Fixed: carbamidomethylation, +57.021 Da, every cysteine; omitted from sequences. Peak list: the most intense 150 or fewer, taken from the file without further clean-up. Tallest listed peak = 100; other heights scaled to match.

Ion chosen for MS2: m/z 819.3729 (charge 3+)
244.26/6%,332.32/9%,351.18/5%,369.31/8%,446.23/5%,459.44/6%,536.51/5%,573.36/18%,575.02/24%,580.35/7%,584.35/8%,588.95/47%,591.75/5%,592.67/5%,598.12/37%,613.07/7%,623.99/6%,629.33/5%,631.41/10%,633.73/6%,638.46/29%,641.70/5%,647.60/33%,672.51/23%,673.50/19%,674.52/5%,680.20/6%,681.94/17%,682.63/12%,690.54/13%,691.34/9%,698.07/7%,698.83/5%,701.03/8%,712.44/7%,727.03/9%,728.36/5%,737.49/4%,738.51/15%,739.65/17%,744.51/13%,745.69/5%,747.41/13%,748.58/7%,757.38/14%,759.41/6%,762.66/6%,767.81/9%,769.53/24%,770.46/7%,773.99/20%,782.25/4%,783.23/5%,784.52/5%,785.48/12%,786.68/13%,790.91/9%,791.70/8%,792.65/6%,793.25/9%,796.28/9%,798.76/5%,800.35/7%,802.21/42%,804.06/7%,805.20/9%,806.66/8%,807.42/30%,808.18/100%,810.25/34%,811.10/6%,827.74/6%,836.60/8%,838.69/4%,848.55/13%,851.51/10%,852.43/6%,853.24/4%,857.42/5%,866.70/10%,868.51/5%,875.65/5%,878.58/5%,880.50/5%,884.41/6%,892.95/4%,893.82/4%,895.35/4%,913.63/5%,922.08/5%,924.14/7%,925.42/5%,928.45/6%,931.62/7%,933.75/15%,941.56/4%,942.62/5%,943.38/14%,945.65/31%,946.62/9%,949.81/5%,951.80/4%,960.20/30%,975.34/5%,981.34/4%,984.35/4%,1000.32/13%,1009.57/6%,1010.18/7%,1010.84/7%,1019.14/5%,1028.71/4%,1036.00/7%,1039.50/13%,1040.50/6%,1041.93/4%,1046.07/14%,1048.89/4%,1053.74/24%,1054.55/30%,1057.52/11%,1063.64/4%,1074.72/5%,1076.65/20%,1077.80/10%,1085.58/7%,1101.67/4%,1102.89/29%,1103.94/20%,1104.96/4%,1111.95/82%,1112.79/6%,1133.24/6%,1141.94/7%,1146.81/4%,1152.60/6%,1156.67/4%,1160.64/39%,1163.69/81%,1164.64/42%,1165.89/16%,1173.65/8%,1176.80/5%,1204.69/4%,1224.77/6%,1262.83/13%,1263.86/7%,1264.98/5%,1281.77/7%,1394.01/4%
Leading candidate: HPDEMFWNHVSMCIVNGGGIR - confident, 99%
Monoisotopic mass: 2455.0984 Da
Explained intensity: 33%
Cleavages seen: 14 of 20
Species: Mus musculus
Neutral mass: 2455.097 Da
Residues the ladder does not order: D3-M5, G17-R21
Annotation: y5 = 459.44; y6 = 573.36; y7 = 672.51; y8 = 785.48; y9 = 945.65; y10 = 1076.65; y11 = 1163.69; y12 = 1262.83; y16^2+ = 924.14; y19^2+ = 1111.95; y20^3+ = 773.99; b6 = 757.38; b7 = 943.38; b8 = 1057.52; b9^2+ = 598.12; b10^2+ = 647.60; b14^2+ = 892.95; b3-H2O = 332.32; b8-H2O = 1039.50; b10-H2O^2+ = 638.46; b11-H2O^2+ = 681.94; b12-H2O^2+ = 747.41; b15-H2O^2+ = 933.75; y9 isotope = 946.62; y10 isotope = 1077.80; y11 isotope = 1164.64; y12 isotope = 1263.86

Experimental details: The sample under study is from Mus musculus. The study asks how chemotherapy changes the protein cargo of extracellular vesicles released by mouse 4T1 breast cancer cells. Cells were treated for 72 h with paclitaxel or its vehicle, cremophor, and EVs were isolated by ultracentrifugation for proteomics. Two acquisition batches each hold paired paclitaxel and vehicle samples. Sample conditions: strain: 4T1; material: extracellular vesicles; treatment: paclitaxel; time: 72 h; medium: EV-depleted medium with 5% FBS. What were the spectra measured on? LTQ Orbitrap Elite. The fragment scans are low resolution (about ±0.5 m/z).